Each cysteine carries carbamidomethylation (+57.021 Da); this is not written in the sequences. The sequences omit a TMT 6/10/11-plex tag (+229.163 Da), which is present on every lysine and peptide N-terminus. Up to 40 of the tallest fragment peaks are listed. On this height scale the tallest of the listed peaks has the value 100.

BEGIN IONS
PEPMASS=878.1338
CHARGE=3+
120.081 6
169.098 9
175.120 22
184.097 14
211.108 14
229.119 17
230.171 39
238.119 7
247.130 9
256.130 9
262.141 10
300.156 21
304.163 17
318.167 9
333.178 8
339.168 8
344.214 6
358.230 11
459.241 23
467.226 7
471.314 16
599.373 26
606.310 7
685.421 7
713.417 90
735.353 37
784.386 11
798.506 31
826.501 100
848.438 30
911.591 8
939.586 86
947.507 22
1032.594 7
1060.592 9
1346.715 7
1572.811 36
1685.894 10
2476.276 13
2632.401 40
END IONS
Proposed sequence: NDFEIVLPENAEKELEER
How sure: firm, 99%
Mods: only the fixed ones
Monoisotopic mass: 2631.3798 Da
Error: -0.1 ppm
Matched intensity: 37%
Backbone bonds with an ion: 11 of 17
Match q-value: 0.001
Protein: Cell division cycle 5-like protein (CDC5L, Q99459)
Residues: 488-505
Precursor neutral mass: 2631.380 Da
Order not shown by the fragments: P8-E9, N10-E12, K13-E16
Identified fragments: 2632.40 = p | 230.17 = tag ion | 735.35 = b4 | 1572.81 = y11 | 848.44 = b5 | 459.24 = b2 | 947.51 = b6 | 175.12 = y1 | 304.16 = y2 | 1685.89 = y12 | 1060.59 = b7 | 1346.72 = y9 | 1032.59 = y6 | 606.31 = b3 | 120.08 = immonium F | 344.21 = b1

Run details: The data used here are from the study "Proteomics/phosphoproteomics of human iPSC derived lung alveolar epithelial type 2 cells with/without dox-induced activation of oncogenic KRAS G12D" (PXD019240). Species sampled: Homo sapiens. Sample conditions: strain: iPSC line with NKX2-1 GFP and SFTPC tdTomato reporters; material: iPSC-derived alveolar epithelial type 2 cells; genotype: doxycycline-inducible KRAS G12D in AAVS1; extract: whole proteome; tmt mix: doxycycline vs vehicle. Enzyme: trypsin. Run on Q Exactive HF-X. Fragment peaks have been charge-reduced to 1+ wherever their charge could be determined.